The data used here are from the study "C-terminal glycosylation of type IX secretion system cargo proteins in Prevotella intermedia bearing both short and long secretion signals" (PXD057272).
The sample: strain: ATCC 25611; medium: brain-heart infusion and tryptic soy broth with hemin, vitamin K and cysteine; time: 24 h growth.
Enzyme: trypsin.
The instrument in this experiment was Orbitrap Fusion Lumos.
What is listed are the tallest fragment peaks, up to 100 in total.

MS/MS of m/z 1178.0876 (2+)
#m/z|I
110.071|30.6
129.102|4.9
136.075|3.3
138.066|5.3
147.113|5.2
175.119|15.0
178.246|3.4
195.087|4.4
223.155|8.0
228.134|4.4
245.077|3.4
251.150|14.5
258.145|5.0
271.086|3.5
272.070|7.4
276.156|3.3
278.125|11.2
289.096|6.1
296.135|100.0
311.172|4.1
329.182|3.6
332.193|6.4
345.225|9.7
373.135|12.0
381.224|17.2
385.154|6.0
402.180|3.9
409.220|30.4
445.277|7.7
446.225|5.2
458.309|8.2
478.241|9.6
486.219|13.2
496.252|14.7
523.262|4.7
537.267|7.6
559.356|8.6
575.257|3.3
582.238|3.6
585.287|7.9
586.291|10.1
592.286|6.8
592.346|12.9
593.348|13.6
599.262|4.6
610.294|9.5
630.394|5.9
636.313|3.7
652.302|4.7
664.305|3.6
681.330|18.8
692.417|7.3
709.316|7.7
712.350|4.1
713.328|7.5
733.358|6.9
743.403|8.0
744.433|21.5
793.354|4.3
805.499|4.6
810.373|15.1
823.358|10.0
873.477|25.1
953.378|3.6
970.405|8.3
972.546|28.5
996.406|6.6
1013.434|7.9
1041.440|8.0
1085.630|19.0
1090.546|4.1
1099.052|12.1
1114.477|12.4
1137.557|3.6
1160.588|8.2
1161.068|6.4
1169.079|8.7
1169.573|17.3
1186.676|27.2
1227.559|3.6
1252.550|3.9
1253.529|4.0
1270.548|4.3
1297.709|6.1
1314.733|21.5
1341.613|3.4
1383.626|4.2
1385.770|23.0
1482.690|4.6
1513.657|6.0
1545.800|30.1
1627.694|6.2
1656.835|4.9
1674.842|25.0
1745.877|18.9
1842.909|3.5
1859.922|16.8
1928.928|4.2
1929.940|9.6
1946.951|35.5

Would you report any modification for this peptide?
Yes, the peptide has carbamidomethylation on C9.

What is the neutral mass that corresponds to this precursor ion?
2354.161 Da = 2 × (m/z − 1.00728).

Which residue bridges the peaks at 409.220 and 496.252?
For a gap of 87.032, the match is serine (S), with residue mass 87.032.

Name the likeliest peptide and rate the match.
- TGHLSNAEC[Carbamidomethyl]AQTIVENATLGLR (confidence 0.99)

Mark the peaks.
110.071  immonium H
175.119  y1
195.087  GH internal
223.155  HL-CO internal
251.150  HL internal
278.125  b3-H2O
296.135  b3
345.225  y3
381.224  a4
409.220  b4
458.309  y4
478.241  b5-H2O
496.252  b5
559.356  y5
592.286  b6-H2O
610.294  b6
630.394  y6
664.305  b7-NH3
681.330  b7
744.433  y7
793.354  b8-NH3
810.373  b8
873.477  y8
953.378  b9-NH3
970.405  b9
972.546  y9
1041.440  b10
1085.630  y10
1090.546  y20-NH3²⁺
1099.052  y20²⁺
1169.079  p-H2O²⁺
1169.573  p-NH3²⁺
1186.676  y11
1253.529  b12-NH3
1270.548  b12
1297.709  y12-NH3
1314.733  y12
1383.626  b13
1385.770  y13
1482.690  b14
1545.800  y14
1656.835  y15-H2O
1674.842  y15
1745.877  y16
1842.909  y17-NH3
1859.922  y17
1928.928  y18-H2O
1929.940  y18-NH3
1946.951  y18

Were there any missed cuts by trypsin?
None.

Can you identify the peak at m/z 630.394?
You are looking at y6 at m/z 630.394, which corresponds to the last 6 residues (ATLGLR), charge 1+.